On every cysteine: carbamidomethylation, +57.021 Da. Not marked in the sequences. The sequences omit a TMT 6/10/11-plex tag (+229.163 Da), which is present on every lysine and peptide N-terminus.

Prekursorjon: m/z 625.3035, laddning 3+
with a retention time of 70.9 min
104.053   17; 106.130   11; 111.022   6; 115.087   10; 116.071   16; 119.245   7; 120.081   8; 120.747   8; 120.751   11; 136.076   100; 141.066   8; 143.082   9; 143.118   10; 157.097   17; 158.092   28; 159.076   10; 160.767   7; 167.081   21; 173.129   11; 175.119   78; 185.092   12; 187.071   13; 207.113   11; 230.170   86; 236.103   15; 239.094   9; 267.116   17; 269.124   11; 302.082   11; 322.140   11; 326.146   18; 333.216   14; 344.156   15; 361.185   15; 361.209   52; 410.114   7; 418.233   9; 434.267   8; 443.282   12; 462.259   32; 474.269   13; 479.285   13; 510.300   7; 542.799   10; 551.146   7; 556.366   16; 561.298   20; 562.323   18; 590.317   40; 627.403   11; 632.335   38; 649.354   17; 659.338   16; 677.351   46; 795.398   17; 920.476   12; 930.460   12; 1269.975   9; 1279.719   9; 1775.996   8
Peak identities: y1 +R (175.119), y3 +GE (361.185), y4 +L (474.269), y5 +S (561.298), y6 +A (632.335), y7 +Y (795.398), b1 +M (361.209), b2 +T (462.259), b3 +Q (590.317), b4 +S (677.351), y1-NH3 (158.092), y3-NH3 (344.156), b4-H2O (659.338), b7-H2O (930.460), a1 (333.216), a2 (434.267), a3 (562.323), a4 (649.354), internal-AS-H2O (141.066), internal-SP-CO (157.097), internal-AS (159.076), internal-SP-H2O (167.081), internal-SP (185.092), internal-GE (187.071), internal-YAS (322.140), Imm-M (104.053), Imm-Y (136.076), whole tag (230.170)
Match: MTQSPSSMYASLGER, near certain, 99%
Elemental formula: C75[13C]4H129N20[15N]O27S2; Theoretical neutral mass: 1872.8913 Da; Share of listed intensity explained: 70%; Cleavages seen: 10 of 14; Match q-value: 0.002; Observed mass: 1872.889 Da; Residues the ladder does not order: P5-M8, G13-E14

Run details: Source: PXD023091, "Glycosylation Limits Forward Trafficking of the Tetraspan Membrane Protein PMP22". The sample is from Homo sapiens. The sample: strain: HEK293; material: cell lysate; treatment: anti-myc co-immunoprecipitation (PMP22 bait); extract: anti-myc immunoprecipitate; method: TMT 6-plex, MudPIT LC-MS/MS. Proteolysis: trypsin. Fragmentation by HCD.